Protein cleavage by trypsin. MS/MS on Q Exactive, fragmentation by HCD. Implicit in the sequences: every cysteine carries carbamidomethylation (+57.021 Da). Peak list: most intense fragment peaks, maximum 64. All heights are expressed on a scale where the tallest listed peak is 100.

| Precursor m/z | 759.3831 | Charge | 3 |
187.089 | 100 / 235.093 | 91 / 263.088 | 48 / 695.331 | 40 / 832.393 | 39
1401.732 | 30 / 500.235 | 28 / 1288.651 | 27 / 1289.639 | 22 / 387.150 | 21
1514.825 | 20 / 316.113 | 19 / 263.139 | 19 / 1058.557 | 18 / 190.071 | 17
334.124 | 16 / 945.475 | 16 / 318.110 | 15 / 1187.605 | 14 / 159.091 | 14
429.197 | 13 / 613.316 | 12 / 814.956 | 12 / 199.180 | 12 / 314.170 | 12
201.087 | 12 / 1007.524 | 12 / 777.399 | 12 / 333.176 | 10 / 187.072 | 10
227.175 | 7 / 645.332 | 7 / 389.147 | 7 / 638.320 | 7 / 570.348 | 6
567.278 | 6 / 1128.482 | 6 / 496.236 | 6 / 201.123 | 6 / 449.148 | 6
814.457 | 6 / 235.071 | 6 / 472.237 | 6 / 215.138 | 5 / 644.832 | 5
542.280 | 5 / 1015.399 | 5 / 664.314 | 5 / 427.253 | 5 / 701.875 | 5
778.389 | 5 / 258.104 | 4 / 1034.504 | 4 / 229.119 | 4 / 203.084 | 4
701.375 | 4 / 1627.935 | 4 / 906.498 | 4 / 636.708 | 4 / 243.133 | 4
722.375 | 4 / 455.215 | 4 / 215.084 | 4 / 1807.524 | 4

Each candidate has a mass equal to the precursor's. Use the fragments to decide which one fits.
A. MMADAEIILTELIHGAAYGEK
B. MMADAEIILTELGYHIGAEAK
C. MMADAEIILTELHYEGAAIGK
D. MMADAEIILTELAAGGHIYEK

Candidate A. How many b and y ions does each candidate match? 19 for A, 14 for B, 14 for C and 14 for D.

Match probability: 0.99
Peak assignments: 235.093 (a2), 263.088 (b2), 695.331 (y7), 832.393 (y8), 1401.732 (y13), 1288.651 (y12), 387.150 (ADAE internal), 1514.825 (y14), 316.113 (b3-H2O), 1058.557 (y10), 334.124 (b3), 945.475 (y9), 318.110 (MAD internal), 1187.605 (y11), 429.197 (DAEI internal), 199.180 (II-CO internal), 314.170 (AEI internal), 201.087 (AE internal), 1007.524 (y19 2+), 333.176 (y3), 187.072 (AD internal), 227.175 (II internal), 645.332 (y12 2+ iso1), 389.147 (MADA internal), 638.320 (y6), 567.278 (y5), 496.236 (y4), 449.148 (b4), 814.457 (y15 2+), 215.138 (LT internal), 644.832 (y12 2+), 427.253 (AEII internal), 701.875 (y13 2+ iso1), 203.084 (MA internal), 701.375 (y13 2+), 243.133 (EI internal)